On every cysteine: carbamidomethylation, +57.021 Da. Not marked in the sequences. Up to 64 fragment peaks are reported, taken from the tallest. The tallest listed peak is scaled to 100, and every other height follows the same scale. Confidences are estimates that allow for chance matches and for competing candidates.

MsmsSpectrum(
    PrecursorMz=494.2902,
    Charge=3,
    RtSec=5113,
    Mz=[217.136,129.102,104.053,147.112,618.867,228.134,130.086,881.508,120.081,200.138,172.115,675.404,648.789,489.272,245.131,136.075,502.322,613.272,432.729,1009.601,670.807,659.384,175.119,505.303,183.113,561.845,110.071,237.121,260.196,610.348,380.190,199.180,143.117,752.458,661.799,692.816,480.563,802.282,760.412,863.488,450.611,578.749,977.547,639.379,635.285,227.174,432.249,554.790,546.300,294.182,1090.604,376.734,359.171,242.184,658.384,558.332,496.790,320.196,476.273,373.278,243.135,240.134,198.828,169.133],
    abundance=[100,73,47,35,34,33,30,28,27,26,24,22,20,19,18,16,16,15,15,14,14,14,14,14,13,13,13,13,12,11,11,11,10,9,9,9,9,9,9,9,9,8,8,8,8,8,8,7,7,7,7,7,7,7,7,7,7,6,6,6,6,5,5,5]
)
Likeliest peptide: MLNLKEIHELIK - 99%
Modifications: none; Monoisotopic mass: 1479.8483 Da; Explained intensity: 65%; Backbone bonds with an ion: 11 of 11; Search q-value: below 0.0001; Protein match: Biotin carboxyl carrier protein of acetyl-CoA carboxylase (BATR1942_10490, A0ABM5LYV8); Position in protein: 1-12; Neutral mass: 1479.849 Da; Residues whose order the peaks leave open: none
Marked peaks: 217.136 [a2], 129.102 [y1-H2O], 104.053 [M immonium], 147.112 [y1], 618.867 [y10^2], 228.134 [int. LN], 130.086 [y1-NH3], 881.508 [y7], 200.138 [int. LN-CO], 675.404 [y11^2], 245.131 [b2], 502.322 [y4], 1009.601 [y8], 505.303 [y8^2], 561.845 [y9^2], 110.071 [H immonium], 260.196 [y2], 610.348 [y10-NH3^2], 380.190 [int. EIH], 199.180 [int. LI-CO], 752.458 [y6], 863.488 [y7-H2O], 450.611 [y11^3], 639.379 [y5], 227.174 [int. LI], 432.249 [y7-H2O^2], 554.790 [b9^2], 376.734 [y6^2], 359.171 [b3], 242.184 [y2-H2O], 496.790 [y8-NH3^2], 320.196 [y5^2], 373.278 [y3]

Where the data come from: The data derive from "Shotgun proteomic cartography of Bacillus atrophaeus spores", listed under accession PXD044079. The sample is from Bacillus atrophaeus ATCC 9372. Sample conditions: strain: ATCC 9372; material: spores; extract: SDS-PAGE single band, trypsin digest. The enzyme used for digestion was trypsin. These spectra were measured on Q Exactive HF.